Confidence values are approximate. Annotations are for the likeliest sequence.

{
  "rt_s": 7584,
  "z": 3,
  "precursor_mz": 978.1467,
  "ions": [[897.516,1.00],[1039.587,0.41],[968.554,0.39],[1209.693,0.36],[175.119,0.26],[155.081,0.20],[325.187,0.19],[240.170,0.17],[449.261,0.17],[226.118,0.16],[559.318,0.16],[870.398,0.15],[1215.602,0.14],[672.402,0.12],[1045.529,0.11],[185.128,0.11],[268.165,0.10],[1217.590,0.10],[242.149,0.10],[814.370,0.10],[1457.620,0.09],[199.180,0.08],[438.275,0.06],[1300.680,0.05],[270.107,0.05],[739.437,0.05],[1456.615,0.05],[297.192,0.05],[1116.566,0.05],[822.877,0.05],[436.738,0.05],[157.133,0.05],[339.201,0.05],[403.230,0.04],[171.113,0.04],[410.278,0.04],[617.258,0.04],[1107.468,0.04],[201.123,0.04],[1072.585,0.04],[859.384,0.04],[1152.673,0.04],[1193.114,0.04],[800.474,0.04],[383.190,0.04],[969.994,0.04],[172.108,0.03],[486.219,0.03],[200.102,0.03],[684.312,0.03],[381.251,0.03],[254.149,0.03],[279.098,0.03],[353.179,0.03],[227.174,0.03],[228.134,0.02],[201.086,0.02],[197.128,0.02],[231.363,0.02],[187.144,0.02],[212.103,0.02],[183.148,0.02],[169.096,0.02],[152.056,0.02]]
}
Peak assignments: 175.119 y1 +R, 403.230 y3 +LD, 559.318 y5 +GV, 672.402 y6 +I, 897.516 y8 +PQ, 449.261 y8^2+, 968.554 y9 +A, 1039.587 y10 +A, 1152.673 y11 +L, 1209.693 y12 +G, 185.128 b2 +AL, 486.219 b5 +ADD, 617.258 b6 +M, 859.384 b8 +LE, 1107.468 b10 +TM[Oxidation], 1215.602 y23-NH3^2+, 353.179 b4-H2O, 157.133 a2, 155.081 internal-PG, 169.096 internal-AP, 171.113 internal-GI, 226.118 internal-PQ, 228.134 internal-GIG, 242.149 internal-QI, 268.165 internal-PGI, 279.098 internal-YD, 325.187 internal-PGIG, 339.201 internal-PQI
Leading candidate: ALADDMLETM[Oxidation]YDAPGIGLAAPQIGVLDR, fairly confident
Modified residues: oxidation on M10; Share of listed intensity explained: 70%; Source protein: Peptide deformylase (def-3, Q5LNI5); Location: 29-56; Species: Ruegeria pomeroyi; Neutral mass: 2931.418 Da

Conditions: Species in the dataset: Alteromonas macleodii and Ruegeria pomeroyi DSS-3. Experimental condition: strain: DSS-3; material: cells; medium: acetate. The enzyme used for digestion was trypsin. Measurements were performed with Orbitrap Fusion as the instrument.